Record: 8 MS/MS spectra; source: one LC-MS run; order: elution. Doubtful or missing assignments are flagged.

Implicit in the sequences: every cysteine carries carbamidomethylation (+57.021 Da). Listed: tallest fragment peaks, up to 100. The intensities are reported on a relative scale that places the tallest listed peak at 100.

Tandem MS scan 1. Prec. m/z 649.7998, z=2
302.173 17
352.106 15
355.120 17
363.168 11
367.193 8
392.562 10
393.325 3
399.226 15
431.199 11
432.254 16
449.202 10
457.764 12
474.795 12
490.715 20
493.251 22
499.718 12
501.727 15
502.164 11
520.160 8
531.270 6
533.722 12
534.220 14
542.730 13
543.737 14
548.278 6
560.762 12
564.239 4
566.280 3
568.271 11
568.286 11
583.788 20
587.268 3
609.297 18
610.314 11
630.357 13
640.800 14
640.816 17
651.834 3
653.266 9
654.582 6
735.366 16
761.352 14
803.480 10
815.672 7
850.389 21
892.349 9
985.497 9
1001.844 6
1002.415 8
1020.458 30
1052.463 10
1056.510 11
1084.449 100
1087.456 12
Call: TISM[Oxidation]DSTDGLSR
Conf.: good
Other candidates: nothing close
Share of listed intensity explained: 39%
Bond coverage: 5 of 11
Organism: Flavobacterium johnsoniae
Observed mass: 1297.585 Da
Annotation:
y10: 1084.449
y10-CH4SO: 1020.458
y8: 850.389
b3: 302.173
y4: 432.254
y7: 735.366
precursor-H2O^2: 640.800
y10-NH3^2: 534.220
y10^2: 542.730
y10-H2O^2: 533.722
b4-H2O: 431.199
b4: 449.202
b5: 564.239
b6-CH4SO: 587.268

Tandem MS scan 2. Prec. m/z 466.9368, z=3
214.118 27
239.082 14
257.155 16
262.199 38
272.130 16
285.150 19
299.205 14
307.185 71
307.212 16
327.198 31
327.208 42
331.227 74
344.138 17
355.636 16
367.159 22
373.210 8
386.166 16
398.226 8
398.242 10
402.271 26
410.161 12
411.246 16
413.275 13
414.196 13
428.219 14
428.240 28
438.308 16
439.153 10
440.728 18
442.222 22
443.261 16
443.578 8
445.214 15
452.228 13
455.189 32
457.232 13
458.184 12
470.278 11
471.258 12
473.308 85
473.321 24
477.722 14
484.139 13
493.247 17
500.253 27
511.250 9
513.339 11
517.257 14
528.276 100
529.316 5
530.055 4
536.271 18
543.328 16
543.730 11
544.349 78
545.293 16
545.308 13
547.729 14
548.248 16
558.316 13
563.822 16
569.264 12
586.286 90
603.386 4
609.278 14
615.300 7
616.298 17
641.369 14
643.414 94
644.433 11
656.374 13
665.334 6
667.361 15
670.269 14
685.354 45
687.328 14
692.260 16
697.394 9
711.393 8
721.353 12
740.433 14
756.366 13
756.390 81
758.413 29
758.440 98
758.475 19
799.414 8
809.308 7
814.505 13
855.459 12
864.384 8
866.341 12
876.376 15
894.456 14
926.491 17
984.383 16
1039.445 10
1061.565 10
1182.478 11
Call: AVKNDIDVAAAALK
Conf.: firm
Other candidates: nothing close
Share of listed intensity explained: 34%
Bond coverage: 8 of 13
Observed mass: 1397.789 Da
Annotation:
b5: 528.276
y8: 758.440
y7: 643.414
y5: 473.308
b7: 756.390
y6: 544.349
b8^2: 428.240
internal AAA: 214.118
y4: 402.271
b9: 926.491
y13^3: 443.261
b3: 299.205
y8-H2O: 740.433
b6: 641.369
b8: 855.459
internal KNDI: 471.258
b5-NH3: 511.250

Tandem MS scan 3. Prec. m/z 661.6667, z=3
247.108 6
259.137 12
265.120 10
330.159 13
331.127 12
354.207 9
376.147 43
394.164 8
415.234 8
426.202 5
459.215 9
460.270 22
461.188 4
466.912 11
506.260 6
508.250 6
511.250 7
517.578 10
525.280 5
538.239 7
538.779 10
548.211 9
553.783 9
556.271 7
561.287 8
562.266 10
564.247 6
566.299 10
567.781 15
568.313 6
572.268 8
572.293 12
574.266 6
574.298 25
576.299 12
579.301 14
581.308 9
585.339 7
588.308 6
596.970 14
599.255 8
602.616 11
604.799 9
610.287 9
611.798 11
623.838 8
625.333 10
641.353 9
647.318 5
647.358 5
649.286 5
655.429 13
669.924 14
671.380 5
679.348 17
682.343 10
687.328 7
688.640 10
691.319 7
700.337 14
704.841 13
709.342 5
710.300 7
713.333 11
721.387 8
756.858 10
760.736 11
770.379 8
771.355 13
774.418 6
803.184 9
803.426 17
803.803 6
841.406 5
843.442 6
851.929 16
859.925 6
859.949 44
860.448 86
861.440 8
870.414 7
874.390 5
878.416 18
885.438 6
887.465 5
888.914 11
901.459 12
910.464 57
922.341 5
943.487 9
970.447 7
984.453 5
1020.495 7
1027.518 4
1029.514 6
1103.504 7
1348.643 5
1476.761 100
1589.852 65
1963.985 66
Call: YTEITEVKDTNLDSLNK
Conf.: firm
Other candidates: nothing close
Share of listed intensity explained: 40%
Bond coverage: 8 of 16
Organism: Flavobacterium johnsoniae
Observed mass: 1981.978 Da
Annotation:
y13: 1476.761
y15^2+i: 860.448
y14: 1589.852
y16^2: 910.464
y15^2: 859.949
b3-H2O: 376.147
y10^2: 574.298
y12-H2O^2: 679.348
y7: 803.426
y5: 576.299
y16-H2O^2: 901.459
internal DTN: 331.127
b2: 265.120
y11^2: 623.838
b3: 394.164
b2-H2O: 247.108
y6-H2O: 671.380

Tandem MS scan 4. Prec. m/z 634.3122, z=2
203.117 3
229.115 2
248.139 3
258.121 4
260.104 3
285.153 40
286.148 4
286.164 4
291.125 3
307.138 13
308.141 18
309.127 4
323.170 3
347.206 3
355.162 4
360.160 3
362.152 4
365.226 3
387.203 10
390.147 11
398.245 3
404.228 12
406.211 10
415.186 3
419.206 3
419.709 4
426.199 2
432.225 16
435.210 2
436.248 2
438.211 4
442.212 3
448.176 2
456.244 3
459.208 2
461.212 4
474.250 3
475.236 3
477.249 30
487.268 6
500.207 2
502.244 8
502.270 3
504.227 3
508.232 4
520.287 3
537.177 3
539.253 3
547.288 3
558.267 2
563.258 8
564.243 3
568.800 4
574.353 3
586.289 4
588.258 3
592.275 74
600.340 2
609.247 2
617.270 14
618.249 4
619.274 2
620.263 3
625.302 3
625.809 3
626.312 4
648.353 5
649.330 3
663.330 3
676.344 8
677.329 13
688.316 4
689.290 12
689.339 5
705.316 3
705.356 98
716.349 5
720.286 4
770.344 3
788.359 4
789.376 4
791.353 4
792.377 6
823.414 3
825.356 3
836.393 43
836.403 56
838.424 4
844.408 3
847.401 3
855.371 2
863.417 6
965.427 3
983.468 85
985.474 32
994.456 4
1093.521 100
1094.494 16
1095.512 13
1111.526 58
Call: GVQFMLDAVCK
Conf.: firm
Other candidates: nothing close
Share of listed intensity explained: 62%
Bond coverage: 8 of 10
Organism: Flavobacterium johnsoniae
Observed mass: 1266.610 Da
Annotation:
y9-H2O: 1093.521
y6: 705.356
y8: 983.468
y5: 592.275
y9: 1111.526
y7: 836.403
b3: 285.153
y4: 477.249
y9-NH3: 1094.494
b4: 432.225
y2: 307.138
a4: 404.228
y3: 406.211
b6: 676.344
b5: 563.258
a6: 648.353
precursor-NH3^2+i: 626.312
internal VC: 260.104
precursor-NH3^2: 625.809
b8-H2O: 844.408
precursor-H2O^2: 625.302
internal MLD: 360.160

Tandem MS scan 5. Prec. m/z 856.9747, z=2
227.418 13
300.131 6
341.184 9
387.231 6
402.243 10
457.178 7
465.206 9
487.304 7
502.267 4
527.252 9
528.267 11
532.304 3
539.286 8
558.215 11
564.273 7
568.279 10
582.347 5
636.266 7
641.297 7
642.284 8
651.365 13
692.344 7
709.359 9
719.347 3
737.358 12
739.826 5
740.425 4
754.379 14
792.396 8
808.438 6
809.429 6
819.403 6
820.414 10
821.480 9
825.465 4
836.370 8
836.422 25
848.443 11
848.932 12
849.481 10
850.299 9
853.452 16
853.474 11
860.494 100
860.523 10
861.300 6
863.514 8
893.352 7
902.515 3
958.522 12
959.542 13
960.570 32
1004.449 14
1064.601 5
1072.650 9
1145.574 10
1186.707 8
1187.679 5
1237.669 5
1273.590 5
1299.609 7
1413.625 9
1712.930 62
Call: IANNNNIVPIYQALR
Conf.: good
Other candidates: nothing close
Share of listed intensity explained: 41%
Bond coverage: 5 of 14
Observed mass: 1711.935 Da
Annotation:
y7: 860.494
precursor: 1712.930
b8-NH3: 836.422
b8: 853.452
b7: 754.379
b7-NH3: 737.358
y9: 1072.650
b5: 527.252
y10: 1186.707
b6: 641.297
y4: 487.304
internal NNNN: 457.178
internal ANN: 300.131
internal PIYQ: 502.267

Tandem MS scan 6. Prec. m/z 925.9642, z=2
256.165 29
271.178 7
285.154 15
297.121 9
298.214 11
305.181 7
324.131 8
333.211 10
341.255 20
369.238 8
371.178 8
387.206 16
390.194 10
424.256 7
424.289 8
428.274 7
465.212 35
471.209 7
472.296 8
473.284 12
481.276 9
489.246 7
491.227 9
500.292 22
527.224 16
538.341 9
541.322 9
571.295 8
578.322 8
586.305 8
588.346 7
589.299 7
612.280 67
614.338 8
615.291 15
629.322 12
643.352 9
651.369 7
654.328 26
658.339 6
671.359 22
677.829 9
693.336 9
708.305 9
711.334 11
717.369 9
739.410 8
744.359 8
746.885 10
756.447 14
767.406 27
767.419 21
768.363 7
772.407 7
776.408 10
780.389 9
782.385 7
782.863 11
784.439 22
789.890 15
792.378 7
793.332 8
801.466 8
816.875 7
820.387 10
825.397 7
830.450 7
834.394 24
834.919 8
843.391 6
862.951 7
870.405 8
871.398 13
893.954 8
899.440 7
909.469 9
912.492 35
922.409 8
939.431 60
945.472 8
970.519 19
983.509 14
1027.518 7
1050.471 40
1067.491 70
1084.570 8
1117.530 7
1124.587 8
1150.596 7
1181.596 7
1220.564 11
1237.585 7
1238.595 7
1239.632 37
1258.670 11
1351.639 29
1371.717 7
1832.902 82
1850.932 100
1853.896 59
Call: AIALMNGIQGNGVFCTGK
Conf.: firm
Other candidates: nothing close
Share of listed intensity explained: 48%
Bond coverage: 10 of 17
Organism: Flavobacterium johnsoniae
Observed mass: 1849.914 Da
Annotation:
precursor: 1850.932
y10: 1067.491
y5: 612.280
y9: 939.431
y10-NH3: 1050.471
b13: 1239.632
b9: 912.492
y4: 465.212
y13: 1351.639
b3: 256.165
b8-NH3: 767.406
b7-NH3: 654.328
b8: 784.439
b5: 500.292
b7: 671.359
internal NGI: 285.154
a8: 756.447
y12-NH3: 1220.564
internal IAL: 298.214
y6-H2O: 693.336
b6: 614.338
a5: 472.296
y9-NH3: 922.409
y3: 305.181
y12+i: 1238.595
y7: 768.363
y12: 1237.585
y16-NH3^2: 825.397

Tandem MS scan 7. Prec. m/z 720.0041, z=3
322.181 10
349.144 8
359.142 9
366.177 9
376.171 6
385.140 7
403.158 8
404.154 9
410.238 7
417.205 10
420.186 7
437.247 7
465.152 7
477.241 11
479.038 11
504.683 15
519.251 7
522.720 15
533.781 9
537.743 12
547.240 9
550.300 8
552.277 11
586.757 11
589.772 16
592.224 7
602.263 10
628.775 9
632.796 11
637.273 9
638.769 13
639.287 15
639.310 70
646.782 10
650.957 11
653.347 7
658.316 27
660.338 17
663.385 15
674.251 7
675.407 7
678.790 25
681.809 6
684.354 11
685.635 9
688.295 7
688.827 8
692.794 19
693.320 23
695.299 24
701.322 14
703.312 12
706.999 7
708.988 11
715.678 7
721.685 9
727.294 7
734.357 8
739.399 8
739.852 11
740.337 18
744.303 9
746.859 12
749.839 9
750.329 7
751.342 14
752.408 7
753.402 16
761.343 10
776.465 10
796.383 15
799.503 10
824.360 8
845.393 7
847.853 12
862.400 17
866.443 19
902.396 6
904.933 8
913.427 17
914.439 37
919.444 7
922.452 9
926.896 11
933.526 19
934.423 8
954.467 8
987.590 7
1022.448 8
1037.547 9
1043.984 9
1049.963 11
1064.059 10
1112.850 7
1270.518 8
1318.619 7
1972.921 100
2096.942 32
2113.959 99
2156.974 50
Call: ANFSFICHDLSNLSDYVR
Conf.: firm
Other candidates: nothing close
Share of listed intensity explained: 29%
Bond coverage: 14 of 17
Organism: Flavobacterium johnsoniae
Observed mass: 2156.990 Da
Annotation:
y16: 1972.921
y5: 639.310
y16^3: 658.316
b12-NH3^2: 695.299
y7: 866.443
y15^2: 913.427
y13^2: 796.383
b13-H2O^2: 751.342
y12^2: 739.852
y8^2: 477.241
y4: 552.277
b11^2: 646.782
y17^2: 1043.984
internal HDL: 366.177
y9^2: 533.781
b4-NH3: 403.158
y15-NH3^2: 904.933
b4: 420.186
y11: 1318.619
y3: 437.247
y6: 752.408

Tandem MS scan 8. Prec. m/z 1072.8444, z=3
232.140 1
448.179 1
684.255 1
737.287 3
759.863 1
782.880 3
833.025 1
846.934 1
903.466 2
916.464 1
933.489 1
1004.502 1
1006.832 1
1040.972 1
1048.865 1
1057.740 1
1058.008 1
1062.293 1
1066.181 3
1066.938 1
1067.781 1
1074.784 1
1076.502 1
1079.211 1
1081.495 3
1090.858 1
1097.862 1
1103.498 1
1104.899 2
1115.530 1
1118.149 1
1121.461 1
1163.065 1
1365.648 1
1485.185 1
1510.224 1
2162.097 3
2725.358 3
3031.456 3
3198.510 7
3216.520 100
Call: ANSGYNFDWADAVLKPGMTQNNYLNVTGR
Conf.: tentative
Other candidates: nothing close
Observed mass: 3215.511 Da
Annotation:
precursor: 3216.520
y20: 2162.097
y27: 3031.456
y14^2: 782.880
b7-NH3: 737.287
y16^2: 903.466
y15^2: 846.934
y2: 232.140

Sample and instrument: organism=Flavobacterium johnsoniae. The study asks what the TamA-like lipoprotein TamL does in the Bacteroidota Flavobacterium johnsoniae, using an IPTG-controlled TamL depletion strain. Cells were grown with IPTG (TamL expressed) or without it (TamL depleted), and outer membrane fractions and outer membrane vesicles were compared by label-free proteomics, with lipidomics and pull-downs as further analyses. The peptides come from proteins digested with trypsin. Mass spectrometer: timsTOF Pro.